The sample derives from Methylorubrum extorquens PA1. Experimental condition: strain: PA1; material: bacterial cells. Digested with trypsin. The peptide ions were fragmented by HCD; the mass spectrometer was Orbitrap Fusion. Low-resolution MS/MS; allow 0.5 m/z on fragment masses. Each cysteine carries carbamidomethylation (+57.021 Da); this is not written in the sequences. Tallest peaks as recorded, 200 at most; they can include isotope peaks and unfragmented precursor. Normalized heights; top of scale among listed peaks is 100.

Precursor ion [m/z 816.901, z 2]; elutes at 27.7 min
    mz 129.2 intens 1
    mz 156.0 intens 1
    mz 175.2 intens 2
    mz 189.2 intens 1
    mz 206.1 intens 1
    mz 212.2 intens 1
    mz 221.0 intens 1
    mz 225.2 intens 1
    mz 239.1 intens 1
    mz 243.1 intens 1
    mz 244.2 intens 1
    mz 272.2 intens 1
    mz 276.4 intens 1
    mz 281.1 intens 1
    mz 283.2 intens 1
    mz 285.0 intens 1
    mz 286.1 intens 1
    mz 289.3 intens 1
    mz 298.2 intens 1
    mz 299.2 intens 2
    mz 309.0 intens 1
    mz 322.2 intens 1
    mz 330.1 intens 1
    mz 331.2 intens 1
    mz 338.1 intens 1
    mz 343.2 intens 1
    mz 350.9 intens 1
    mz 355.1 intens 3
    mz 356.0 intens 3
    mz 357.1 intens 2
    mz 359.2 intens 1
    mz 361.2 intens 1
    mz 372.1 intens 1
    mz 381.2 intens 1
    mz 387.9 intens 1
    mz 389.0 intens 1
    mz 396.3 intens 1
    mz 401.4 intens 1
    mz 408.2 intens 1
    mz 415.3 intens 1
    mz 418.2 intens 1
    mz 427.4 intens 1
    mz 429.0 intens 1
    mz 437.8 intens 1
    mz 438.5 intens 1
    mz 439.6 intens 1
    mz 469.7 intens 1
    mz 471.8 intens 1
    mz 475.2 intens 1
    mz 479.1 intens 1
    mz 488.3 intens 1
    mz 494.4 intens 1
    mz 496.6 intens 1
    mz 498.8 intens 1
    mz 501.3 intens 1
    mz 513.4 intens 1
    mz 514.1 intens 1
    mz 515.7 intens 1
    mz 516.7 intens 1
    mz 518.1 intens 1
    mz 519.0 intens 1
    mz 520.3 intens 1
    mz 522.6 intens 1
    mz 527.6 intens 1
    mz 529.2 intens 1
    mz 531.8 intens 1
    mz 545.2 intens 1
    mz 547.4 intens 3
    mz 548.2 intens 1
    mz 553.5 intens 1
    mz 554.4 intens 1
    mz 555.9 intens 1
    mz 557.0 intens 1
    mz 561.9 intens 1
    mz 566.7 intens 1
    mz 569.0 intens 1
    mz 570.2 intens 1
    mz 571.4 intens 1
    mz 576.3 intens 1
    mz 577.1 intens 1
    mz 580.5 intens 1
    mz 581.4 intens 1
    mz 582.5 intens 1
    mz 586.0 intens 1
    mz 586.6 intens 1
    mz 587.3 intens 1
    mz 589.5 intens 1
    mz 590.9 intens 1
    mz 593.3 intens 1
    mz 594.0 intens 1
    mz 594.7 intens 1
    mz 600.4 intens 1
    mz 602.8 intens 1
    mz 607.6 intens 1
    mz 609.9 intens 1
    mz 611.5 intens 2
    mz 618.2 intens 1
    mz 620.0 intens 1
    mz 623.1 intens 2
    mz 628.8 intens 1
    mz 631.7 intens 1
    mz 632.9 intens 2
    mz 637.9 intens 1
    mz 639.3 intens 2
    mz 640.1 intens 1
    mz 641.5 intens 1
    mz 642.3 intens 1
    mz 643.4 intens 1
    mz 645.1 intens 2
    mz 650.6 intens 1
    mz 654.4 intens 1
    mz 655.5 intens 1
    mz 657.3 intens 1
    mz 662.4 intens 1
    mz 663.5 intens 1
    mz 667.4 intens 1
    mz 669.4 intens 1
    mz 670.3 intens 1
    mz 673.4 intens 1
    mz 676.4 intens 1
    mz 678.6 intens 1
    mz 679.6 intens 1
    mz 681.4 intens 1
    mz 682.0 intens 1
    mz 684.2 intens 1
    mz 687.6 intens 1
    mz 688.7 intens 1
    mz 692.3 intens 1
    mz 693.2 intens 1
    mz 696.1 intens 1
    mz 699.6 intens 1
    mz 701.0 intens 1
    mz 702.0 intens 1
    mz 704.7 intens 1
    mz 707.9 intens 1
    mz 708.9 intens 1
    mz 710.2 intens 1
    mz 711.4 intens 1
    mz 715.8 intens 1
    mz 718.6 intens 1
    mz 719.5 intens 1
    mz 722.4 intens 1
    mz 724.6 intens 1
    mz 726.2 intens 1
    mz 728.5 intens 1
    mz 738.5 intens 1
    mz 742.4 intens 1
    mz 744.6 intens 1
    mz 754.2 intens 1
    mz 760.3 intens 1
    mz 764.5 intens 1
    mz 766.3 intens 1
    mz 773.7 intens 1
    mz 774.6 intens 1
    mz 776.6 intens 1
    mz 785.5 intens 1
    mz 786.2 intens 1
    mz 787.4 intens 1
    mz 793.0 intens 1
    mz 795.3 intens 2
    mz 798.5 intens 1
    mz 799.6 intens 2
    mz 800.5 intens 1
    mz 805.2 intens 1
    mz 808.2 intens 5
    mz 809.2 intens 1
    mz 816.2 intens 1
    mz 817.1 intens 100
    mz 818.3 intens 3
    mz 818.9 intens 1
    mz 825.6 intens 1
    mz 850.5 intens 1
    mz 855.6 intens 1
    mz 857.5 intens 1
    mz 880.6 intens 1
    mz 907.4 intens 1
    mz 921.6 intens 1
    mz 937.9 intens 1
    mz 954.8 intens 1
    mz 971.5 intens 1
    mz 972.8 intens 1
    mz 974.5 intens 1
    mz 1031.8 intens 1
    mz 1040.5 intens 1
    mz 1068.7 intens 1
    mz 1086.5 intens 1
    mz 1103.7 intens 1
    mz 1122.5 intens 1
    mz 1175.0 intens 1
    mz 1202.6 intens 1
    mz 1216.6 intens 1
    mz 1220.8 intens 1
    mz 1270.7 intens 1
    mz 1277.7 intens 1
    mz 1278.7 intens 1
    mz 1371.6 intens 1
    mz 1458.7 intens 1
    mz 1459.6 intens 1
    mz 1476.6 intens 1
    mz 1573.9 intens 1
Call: GQGLGTQTLDDESRR
P(correct): 99%
PTMs: none | Formula: C64H109N23O27 | Intensity explained: 10% | Bonds covered: 7 of 14 | Precursor neutral mass: 1631.787 Da | Order not shown by the fragments: G1-G3, G5-Q7, T8-D10, S13-R14
Fragment annotation:
- y1, 175.2
- y3, 418.2
- y4, 547.4
- y5, 662.4
- y11, 1277.7
- y11++, 639.3
- b3, 243.1
- b4, 356.0
- b7, 642.3
- b10, 971.5
- b11, 1086.5
- b14, 1458.7
- y10-H2O, 1202.6
- b3-H2O, 225.2
- b4-H2O, 338.1
- b5-NH3, 396.3
- prec-H2O++, 808.2
- y5 isotope, 663.5
- y11 isotope, 1278.7
- b14 isotope, 1459.6